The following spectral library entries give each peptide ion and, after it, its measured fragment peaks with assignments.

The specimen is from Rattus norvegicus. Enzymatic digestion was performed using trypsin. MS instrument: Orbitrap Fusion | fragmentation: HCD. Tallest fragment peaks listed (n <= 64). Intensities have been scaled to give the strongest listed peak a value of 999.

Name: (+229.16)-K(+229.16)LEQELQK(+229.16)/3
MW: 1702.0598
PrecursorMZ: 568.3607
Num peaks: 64
173.149 62
175.119 48
176.159 62
186.153 55
188.159 77
230.170 999 intact tag
230.176 54
247.196 42
248.180 91
280.220 192
294.218 174 b1++
313.244 44
329.182 53
336.762 151
350.760 83 b2++
376.276 403 y1
377.239 141
401.284 194
415.281 335 b3++
423.794 73
429.303 54
432.312 51
433.309 42
463.308 90
465.313 170
475.271 57
479.310 250 b4++
487.308 83 y2-NH3
504.334 251 y2
505.318 44
512.307 56
529.834 290
540.303 122
543.832 457 b5++
562.686 103 parent-NH3+++
586.376 86
587.428 116 b1
600.374 111 b6++
608.886 48
617.418 214 y3
649.366 45
664.403 75 b7++
677.362 57
737.455 49
746.462 96 y4
764.467 54
764.964 61
766.466 53
772.976 162
773.476 300
774.978 253
829.555 87 b3
857.495 48 y5-NH3
874.518 83 y5
929.530 48
957.612 53 b4
1003.560 56 y6
1058.658 50 a5
1086.654 103 b5
1116.645 62 y7
1386.813 70
1388.813 73
1392.832 48
1394.829 59
Confidence: 99%

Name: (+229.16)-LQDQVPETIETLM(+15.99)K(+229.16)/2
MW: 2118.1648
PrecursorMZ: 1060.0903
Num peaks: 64
120.081 40
138.055 45
173.149 48
176.160 50
181.599 71
186.153 74
187.144 40 int(TI-CO)
188.160 81
199.108 42 int(PE-CO)
213.087 34
215.139 28 int(TI)
227.102 111 int(PE)
229.167 32
230.170 944 intact tag
244.093 40 int(QD)
248.181 135
260.204 30
273.212 66
301.244 62
310.140 107 int(PET-H2O)
315.259 213 a1
326.171 37 int(VPE)
328.150 165 int(PET)
343.255 258 b1
344.182 30 int(ETI)
354.142 30
355.125 42
357.176 27
372.152 30 int(QDQ)
376.276 308 y1
406.738 36
413.241 34
423.224 50
427.219 31 int(VPET)
441.235 34 int(PETI)
443.319 39 a2
459.314 195 y2-CH4SO
463.279 40
471.313 201 b2
488.340 35
490.319 38
514.356 56
570.277 42 int(PETIE)
572.398 70 y3-CH4SO
586.341 999 b3
603.368 175
653.315 87
673.445 105 y4-CH4SO
673.889 29
686.405 235 a4
714.399 626 b4
773.435 59
784.474 69
785.473 188 a5
802.490 57 y5-CH4SO
812.468 64
813.468 331 b5
915.573 49 y6-CH4SO
925.552 58
1011.564 26 a7
1016.618 44 y7-CH4SO
1039.560 34 b7
1140.615 32 b8
1242.718 166 y9-CH4SO
Confidence: 99%